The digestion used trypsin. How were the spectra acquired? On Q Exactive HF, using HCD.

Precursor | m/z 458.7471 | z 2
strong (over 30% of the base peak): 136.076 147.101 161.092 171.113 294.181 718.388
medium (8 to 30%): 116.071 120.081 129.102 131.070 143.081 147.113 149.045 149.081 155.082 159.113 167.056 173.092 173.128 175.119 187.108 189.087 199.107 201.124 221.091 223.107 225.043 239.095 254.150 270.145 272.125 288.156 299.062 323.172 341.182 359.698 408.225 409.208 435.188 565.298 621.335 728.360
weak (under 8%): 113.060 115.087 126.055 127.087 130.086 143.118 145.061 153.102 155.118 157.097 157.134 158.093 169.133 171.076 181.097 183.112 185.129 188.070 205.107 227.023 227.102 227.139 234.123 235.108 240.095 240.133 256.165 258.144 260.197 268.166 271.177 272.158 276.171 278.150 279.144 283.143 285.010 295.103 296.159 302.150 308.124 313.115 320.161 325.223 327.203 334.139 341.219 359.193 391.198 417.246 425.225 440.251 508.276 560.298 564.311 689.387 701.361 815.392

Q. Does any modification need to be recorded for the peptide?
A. No, nothing to report.

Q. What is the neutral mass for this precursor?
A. A neutral mass of 915.480 Da follows from (m/z − 1.00728) × 2.

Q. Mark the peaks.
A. 175.119: y1 +R, 417.246: y3 +LE, 564.311: y4 +F, 621.335: y5 +G, 718.388: y6 +P, 359.698: y6(2+), 408.225: y7(2+) +P, 199.107: b2 +TP, 296.159: b3 +P, 158.093: y1-NH3, 701.361: y6-NH3, 181.097: b2-H2O, 278.150: b3-H2O, 171.113: a2, 268.166: a3, 302.150: internal PGF, 120.081: immonium F

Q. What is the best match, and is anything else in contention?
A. TPPGFLER
Probability: 99%
Further peaks fit a co-eluting peptide: TSYGVDFK (2+, m/z 458.72): 147.113: y1, 189.087: b2, 294.181: y2, 409.208: y3, 508.276: y4, 565.298: y5, 728.360: y6, 815.392: y7